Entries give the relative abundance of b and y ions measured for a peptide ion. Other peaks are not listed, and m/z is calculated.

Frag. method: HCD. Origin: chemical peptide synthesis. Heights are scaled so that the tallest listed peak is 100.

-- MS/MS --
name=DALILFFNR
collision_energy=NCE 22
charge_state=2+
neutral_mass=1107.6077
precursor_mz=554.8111
mz	rel. int.	Annotation
696.383	100.0	y5+
300.155	90.0	b3+
583.299	58.0	y4+
413.239	50.0	b4+
809.467	38.0	y6+
436.230	19.0	y3+
187.071	18.0	b2+
526.324	15.0	b5+
461.779	10.0	y7++
289.162	5.0	y2+
405.237	5.0	y6++
922.551	5.0	y7+
673.392	4.0	b6+
175.119	2.0	y1+

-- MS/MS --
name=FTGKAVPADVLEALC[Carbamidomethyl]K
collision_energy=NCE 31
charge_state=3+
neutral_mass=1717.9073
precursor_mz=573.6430
mz	rel. int.	Annotation
620.307	100.0	y5+
887.462	92.0	b9+
733.391	86.0	y6+
604.345	63.0	b6+
491.265	58.0	y4+
307.143	53.0	y2+
986.531	42.0	b10+
420.228	25.0	y3+
444.235	20.0	b9++
947.487	15.0	y8+
832.460	12.0	y7+
249.123	11.0	b2+
1115.577	10.0	y10+
493.769	9.0	b10++
505.277	9.0	b5+
367.199	8.0	y6++
772.435	8.0	b8+
147.113	7.0	y1+
558.292	6.0	y10++
434.240	5.0	b4+
1018.524	5.0	y9+
351.203	4.0	b7++
386.721	2.0	b8++
614.832	2.0	b12++
701.398	2.0	b7+
735.903	2.0	y14++
550.311	1.0	b11++

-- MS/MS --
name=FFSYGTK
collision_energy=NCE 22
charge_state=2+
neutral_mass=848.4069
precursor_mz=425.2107
mz	rel. int.	Annotation
555.277	100.0	y5+
702.346	36.0	y6+
295.144	19.0	b2+
468.245	5.0	y4+
305.182	4.0	y3+
147.113	2.0	y1+
351.676	2.0	y6++
382.176	2.0	b3+
248.160	1.0	y2+

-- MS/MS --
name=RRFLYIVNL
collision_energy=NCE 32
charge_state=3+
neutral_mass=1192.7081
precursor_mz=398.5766
mz	rel. int.	Annotation
368.716	100.0	b5++
425.258	90.0	b6++
531.814	33.0	b8++
474.793	23.0	b7++
736.425	22.0	b5+
132.102	16.0	y1+
287.185	12.0	b4++
849.509	11.0	b6+
230.643	3.0	b3++
246.145	2.0	y2+
573.362	2.0	b4+

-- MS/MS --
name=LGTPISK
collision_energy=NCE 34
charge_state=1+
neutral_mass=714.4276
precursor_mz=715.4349
mz	rel. int.	Annotation
444.282	100.0	y4+
234.145	53.0	y2+
272.160	9.0	b3+
369.213	8.0	b4+
482.297	8.0	b5+
545.329	8.0	y5+
347.229	7.0	y3+
602.351	7.0	y6+
147.113	6.0	y1+
171.113	6.0	b2+
569.329	4.0	b6+

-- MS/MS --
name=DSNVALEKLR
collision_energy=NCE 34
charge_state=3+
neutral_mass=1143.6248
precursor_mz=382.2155
mz	rel. int.	Annotation
365.235	100.0	y6++
729.462	94.0	y6+
545.341	87.0	y4+
329.716	67.0	y5++
175.119	66.0	y1+
658.425	66.0	y5+
416.298	60.0	y3+
288.203	40.0	y2+
414.769	32.0	y7++
203.066	23.0	b2+
471.790	9.0	y8++
828.530	7.0	y7+
273.174	6.0	y4++
208.653	5.0	y3++
317.109	5.0	b3+
515.306	5.0	y9++
416.178	2.0	b4+

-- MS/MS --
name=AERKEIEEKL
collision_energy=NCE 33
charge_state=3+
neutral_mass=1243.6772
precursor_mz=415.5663
mz	rel. int.	Annotation
614.326	100.0	b5+
307.666	69.1	b5++
132.102	64.9	y1+
485.283	60.8	b4+
260.197	51.6	y2+
856.452	51.6	b7+
985.495	45.4	b8+
518.282	32.0	y4+
557.299	32.0	b9++
357.188	30.9	b3+
493.251	26.8	b8++
727.410	22.7	b6+
587.327	21.7	y9++
389.239	20.6	y3+
201.087	18.6	b2+
364.208	18.6	b6++
428.730	18.6	b7++
631.366	13.4	y5+
522.806	9.3	y8++
316.187	2.1	y5++